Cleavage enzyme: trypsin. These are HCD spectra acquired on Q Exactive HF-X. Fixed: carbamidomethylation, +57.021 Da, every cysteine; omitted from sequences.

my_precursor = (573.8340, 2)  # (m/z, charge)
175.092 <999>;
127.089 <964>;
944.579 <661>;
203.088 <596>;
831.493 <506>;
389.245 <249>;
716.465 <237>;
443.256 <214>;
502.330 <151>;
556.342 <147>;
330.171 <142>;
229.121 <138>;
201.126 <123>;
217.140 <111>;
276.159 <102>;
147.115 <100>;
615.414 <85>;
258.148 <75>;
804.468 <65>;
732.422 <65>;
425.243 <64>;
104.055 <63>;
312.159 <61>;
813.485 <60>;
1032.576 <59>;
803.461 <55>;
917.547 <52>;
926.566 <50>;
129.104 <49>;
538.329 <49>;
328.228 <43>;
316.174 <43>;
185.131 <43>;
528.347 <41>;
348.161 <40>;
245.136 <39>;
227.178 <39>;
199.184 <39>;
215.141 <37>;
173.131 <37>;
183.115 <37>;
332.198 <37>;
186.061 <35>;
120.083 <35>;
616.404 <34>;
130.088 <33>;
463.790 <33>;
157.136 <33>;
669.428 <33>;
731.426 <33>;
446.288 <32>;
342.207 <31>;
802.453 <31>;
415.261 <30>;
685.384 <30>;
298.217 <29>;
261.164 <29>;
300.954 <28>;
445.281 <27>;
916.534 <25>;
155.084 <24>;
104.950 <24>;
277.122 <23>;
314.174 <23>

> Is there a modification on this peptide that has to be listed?
No, none to report.

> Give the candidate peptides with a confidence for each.
AMLDTLIIEK
Reliability: 0.99
Runners-up: none found

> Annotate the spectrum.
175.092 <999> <a2>;
127.089 <964> <?>;
944.579 <661> <y8>;
203.088 <596> <b2>;
831.493 <506> <y7>;
389.245 <249> <y3>;
716.465 <237> <y6>;
443.256 <214> <internal-LDTL>;
502.330 <151> <y4>;
556.342 <147> <?>;
330.171 <142> <internal-LDT>;
229.121 <138> <internal-LD>;
201.126 <123> <internal-LD-28>;
217.140 <111> <internal-ML-28>;
276.159 <102> <y2>;
147.115 <100> <y1>;
615.414 <85> <y5>;
258.148 <75> <y2-18>;
804.468 <65> <?>;
732.422 <65> <?>;
425.243 <64> <?>;
104.055 <63> <M immonium>;
312.159 <61> <internal-LDT-18>;
813.485 <60> <y7-18>;
1032.576 <59> <?>;
803.461 <55> <?>;
917.547 <52> <?>;
926.566 <50> <y8-18>;
129.104 <49> <y1-18>;
538.329 <49> <?>;
328.228 <43> <internal-TLI>;
316.174 <43> <b3>;
185.131 <43> <?>;
528.347 <41> <?>;
348.161 <40> <?>;
245.136 <39> <internal-ML>;
227.178 <39> <internal-LI>;
199.184 <39> <internal-LI-28>;
215.141 <37> <internal-TL>;
173.131 <37> <?>;
183.115 <37> <?>;
332.198 <37> <?>;
186.061 <35> <?>;
120.083 <35> <?>;
616.404 <34> <?>;
130.088 <33> <y1-17>;
463.790 <33> <y8-18^2+>;
157.136 <33> <?>;
669.428 <33> <?>;
731.426 <33> <?>;
446.288 <32> <?>;
342.207 <31> <?>;
802.453 <31> <?>;
415.261 <30> <?>;
685.384 <30> <?>;
298.217 <29> <?>;
261.164 <29> <?>;
300.954 <28> <?>;
445.281 <27> <?>;
916.534 <25> <?>;
155.084 <24> <?>;
104.950 <24> <?>;
277.122 <23> <?>;
314.174 <23> <?>

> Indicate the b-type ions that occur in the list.
b2 and b3.

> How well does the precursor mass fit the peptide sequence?
The m/z should be 573.8256 in theory, so the error is +14.7 ppm.